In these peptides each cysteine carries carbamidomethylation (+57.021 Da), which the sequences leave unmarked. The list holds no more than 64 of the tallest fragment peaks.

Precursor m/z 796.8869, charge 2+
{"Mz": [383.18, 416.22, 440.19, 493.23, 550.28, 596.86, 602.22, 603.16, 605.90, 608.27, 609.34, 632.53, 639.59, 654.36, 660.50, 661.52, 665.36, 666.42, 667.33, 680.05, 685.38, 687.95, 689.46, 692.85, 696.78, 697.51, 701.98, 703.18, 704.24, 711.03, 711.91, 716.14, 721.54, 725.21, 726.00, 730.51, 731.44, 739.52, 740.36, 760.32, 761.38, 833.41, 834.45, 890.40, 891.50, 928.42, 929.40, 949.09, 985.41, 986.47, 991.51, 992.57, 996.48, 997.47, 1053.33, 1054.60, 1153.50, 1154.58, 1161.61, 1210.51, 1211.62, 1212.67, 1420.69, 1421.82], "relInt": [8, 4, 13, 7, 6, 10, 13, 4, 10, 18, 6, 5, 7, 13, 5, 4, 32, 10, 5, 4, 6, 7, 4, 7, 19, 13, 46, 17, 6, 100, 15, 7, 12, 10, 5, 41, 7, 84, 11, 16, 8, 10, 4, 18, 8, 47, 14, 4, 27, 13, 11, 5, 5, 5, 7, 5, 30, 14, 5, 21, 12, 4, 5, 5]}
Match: SGDRGETGPAGPAGPIGP (confidence 99%)
Chemical formula: C66H105N21O25; Mass error: +0.1 ppm; Bonds covered: 11 of 17; Precursor neutral mass: 1591.759 Da; Peptide ends: one end was not made by the enzyme
Fragment annotation: y4 383.18; b4 416.22; y5 440.19; b6 602.22; b6 13C 603.16; b14^2 605.90; y7 608.27; y7 13C 609.34; b15^2 654.36; y8 665.36; y8 13C 666.42; b7-H2O 685.38; b16-H2O^2 701.98; b16^2 711.03; b17-H2O^2 730.51; b17^2 739.52; b8 760.32; b8 13C 761.38; y10 833.41; y10 13C 834.45; y11 890.40; y11 13C 891.50; b10 928.42; b10 13C 929.40; b11 985.41; b11 13C 986.47; y12 991.51; y12 13C 992.57; b13 1153.50; b13 13C 1154.58; b14 1210.51; b14 13C 1211.62; b16 1420.69; b16 13C 1421.82

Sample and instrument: The sample was digested using trypsin. For these measurements the instrument was LTQ Orbitrap Velos and fragmentation was done by CID. Fragment m/z values are accurate only to about 0.5.